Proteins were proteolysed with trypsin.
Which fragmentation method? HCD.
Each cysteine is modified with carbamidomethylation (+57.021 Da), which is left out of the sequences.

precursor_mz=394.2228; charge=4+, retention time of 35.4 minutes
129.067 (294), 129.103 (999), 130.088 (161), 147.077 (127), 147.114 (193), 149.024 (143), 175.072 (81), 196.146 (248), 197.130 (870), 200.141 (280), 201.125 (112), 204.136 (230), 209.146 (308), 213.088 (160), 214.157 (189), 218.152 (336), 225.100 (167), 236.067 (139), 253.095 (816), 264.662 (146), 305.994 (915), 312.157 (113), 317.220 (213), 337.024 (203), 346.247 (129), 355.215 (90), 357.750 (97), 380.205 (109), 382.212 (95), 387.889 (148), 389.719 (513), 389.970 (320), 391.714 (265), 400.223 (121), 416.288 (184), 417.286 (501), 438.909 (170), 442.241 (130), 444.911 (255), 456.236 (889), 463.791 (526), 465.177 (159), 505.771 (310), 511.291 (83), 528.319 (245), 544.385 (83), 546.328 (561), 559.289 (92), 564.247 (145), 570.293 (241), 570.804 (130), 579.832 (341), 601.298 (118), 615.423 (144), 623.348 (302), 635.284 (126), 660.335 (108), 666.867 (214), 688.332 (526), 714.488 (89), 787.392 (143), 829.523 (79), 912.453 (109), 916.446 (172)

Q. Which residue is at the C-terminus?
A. Lysine (K)

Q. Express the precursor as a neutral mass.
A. Neutral mass = 4 × (m/z − 1.00728) = 1572.862 Da.

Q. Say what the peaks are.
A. 147.114 y1+, 218.152 y2+, 346.247 y3+, 417.286 y4+, 209.146 y4++, 546.328 y5+, 579.832 y10++, 623.348 y11++, 666.867 y12++, 444.911 y12+++, 129.103 y1-H2O+, 130.088 y1-NH3+, 200.141 y2-H2O+, 201.125 y2-NH3+, 528.319 y5-H2O+, 264.662 y5-H2O++, 312.157 b3-NH3+, 511.291 b5-H2O+, 391.714 b7-H2O++, 912.453 b8-NH3+, 456.236 b8-H2O++, 505.771 b9-H2O++, 570.293 b10-H2O++, 214.157 a2+, 389.719 prec-H2O++++, 389.970 prec-NH3++++, 147.077 internal-SS-CO, 175.072 internal-SS, 400.223 internal-EAKA

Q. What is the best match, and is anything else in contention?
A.
1) QISSLRDEVEAKAK, 99%